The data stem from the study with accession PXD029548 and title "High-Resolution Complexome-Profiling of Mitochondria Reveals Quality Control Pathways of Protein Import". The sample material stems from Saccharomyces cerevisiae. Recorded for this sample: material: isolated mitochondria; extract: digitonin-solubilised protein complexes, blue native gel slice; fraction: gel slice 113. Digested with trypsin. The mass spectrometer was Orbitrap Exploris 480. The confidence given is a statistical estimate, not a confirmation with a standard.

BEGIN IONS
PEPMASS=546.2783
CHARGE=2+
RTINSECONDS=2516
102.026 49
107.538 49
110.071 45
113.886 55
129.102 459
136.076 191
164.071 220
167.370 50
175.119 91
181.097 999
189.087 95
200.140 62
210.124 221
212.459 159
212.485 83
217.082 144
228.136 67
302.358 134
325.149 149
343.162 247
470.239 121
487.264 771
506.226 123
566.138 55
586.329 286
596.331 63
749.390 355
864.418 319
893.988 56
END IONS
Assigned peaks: 175.119 [y1 +R], 487.264 [y4 +PSQ], 586.329 [y5 +V], 749.390 [y6 +Y], 864.418 [y7 +D], 228.136 [b2 +(+27.99)-AK], 343.162 [b3 +D], 506.226 [b4 +Y], 470.239 [y4-NH3], 210.124 [b2-H2O], 325.149 [b3-H2O], 200.140 [a2], 136.076 [imm(Y)]
Leading candidate: (+27.99)-AKDYVPSQR
Probability: 90%
Formula: C47H74N14O16 | Precursor error: +1.2 ppm | Bond coverage: 5 of 8 | Protein: 2-oxoglutarate dehydrogenase, mitochondrial (KGD1, P20967)